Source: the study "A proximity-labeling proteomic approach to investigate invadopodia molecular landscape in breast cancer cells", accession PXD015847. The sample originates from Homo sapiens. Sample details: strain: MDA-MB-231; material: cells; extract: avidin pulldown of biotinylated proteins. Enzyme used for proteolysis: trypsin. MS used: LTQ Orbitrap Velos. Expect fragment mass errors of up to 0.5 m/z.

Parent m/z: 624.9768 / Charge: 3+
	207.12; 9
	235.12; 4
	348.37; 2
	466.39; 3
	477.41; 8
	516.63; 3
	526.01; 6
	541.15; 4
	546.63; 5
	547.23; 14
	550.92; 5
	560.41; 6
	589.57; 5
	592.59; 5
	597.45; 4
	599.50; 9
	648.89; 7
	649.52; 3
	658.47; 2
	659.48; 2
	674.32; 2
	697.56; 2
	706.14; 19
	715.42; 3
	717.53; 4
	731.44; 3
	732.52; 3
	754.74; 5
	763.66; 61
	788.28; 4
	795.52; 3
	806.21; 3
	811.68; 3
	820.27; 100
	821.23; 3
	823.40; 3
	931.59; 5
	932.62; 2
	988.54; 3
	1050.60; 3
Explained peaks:
m/z 715.42: y6
m/z 477.41: y8 2+
m/z 1050.60: y9
m/z 526.01: y9 2+
m/z 599.50: y10 2+
m/z 648.89: y11 2+
m/z 706.14: y12 2+
m/z 763.66: y13 2+
m/z 820.27: y14 2+
m/z 547.23: y14 3+
m/z 235.12: b2
m/z 348.37: b3
m/z 823.40: b7
m/z 207.12: a2
Plausible peptides:
- SFLDNVM(ox)PHTTPELQK: 99%
Mods: oxidation on M7
Molecular formula: C82H129N21O27S
Precursor error: -0.1 ppm
Share of listed intensity explained: 72%
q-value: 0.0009
Species: Homo sapiens
Precursor neutral mass: 1871.909 Da
Order not fixed by the main ion series: S1-F2, H9-T10, T11-K16